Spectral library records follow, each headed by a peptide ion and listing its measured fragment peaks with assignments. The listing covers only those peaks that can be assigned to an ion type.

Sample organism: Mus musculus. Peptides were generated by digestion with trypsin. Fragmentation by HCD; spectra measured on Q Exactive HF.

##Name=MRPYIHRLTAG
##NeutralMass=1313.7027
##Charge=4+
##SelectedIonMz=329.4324
104.0533:214 = immonium M
110.0717:219 = immonium H
112.0873:150 = immonium R-NH3
136.0757:999 = immonium Y
144.5778:39 = b2++
147.0768:52 = y2
271.1221:179 = b2-NH3
288.1496:100 = b2
318.8412:149 = b7+++
356.5378:39 = b8+++
390.2209:54 = b9+++
477.7589:130 = b7++
517.3079:49 = y5
548.2634:191 = b4
575.8179:77 = b9-H2O++
654.3660:75 = y6
661.3514:54 = b5
767.4481:56 = y7
Match probability: 0.99

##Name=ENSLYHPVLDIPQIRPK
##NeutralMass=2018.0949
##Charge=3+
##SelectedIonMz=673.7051
102.0554:147 = a1
110.0717:309 = immonium H
129.1025:270 = y1-H2O
130.0863:175 = y1-NH3
136.0757:619 = immonium Y
147.1127:350 = y1
169.1335:198 = internal PV-CO
173.1279:138 = internal SL-CO
197.1284:120 = internal PV
201.1229:180 = internal SL
226.0822:137 = b2-H2O
226.1188:85 = internal PQ
229.1183:84 = internal LD
244.0928:65 = b2
244.1657:122 = y2
249.1601:116 = internal LY-CO
277.1545:118 = internal LY
313.1135:79 = b3-H2O
369.7346:704 = y6++
400.2674:68 = y3
425.2384:80 = internal PVLD
426.1975:85 = b4-H2O
426.2772:67 = y7++
513.3489:150 = y4
641.4126:203 = y5
726.3243:101 = b6-H2O
738.4611:999 = y6
744.3326:97 = b6
851.5421:93 = y7
922.4384:95 = b8-H2O
1150.5497:215 = b10-H2O
1168.5631:231 = b10
1275.7745:159 = y11
Match probability: 0.99

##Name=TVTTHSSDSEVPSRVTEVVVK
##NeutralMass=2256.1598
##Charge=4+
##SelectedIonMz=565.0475
102.0555:93 = immonium E
110.0716:541 = immonium H
129.1024:505 = y1-H2O
130.0865:262 = y1-NH3
147.1128:408 = y1
173.1286:999 = y3++
183.1124:56 = b2-H2O
201.1231:211 = b2
246.1811:135 = y2
340.1602:61 = internal TTH
557.3367:217 = y10++
606.8708:69 = y11++
607.3761:73 = y11++ 13C
618.9895:296 = y17+++
652.6738:59 = y18+++
686.3523:140 = y19+++
714.9099:63 = y13++
815.9360:86 = y15++
859.4520:155 = y16++
927.9788:48 = y17++
Match probability: 0.99

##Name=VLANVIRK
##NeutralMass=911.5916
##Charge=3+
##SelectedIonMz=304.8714
112.0875:148 = immonium R-NH3
129.1026:231 = y1-H2O
130.0865:243 = y1-NH3
147.1133:257 = y1
185.1647:721 = a2
213.1605:188 = b2
299.1724:114 = internal LAN
303.2141:183 = y2
315.2091:249 = y5++
350.7261:407 = y6++
407.2660:248 = y7++
416.2967:612 = y3
515.3661:559 = y4
612.3799:202 = y5-NH3
629.4103:999 = y5
700.4515:506 = y6
Match probability: 0.99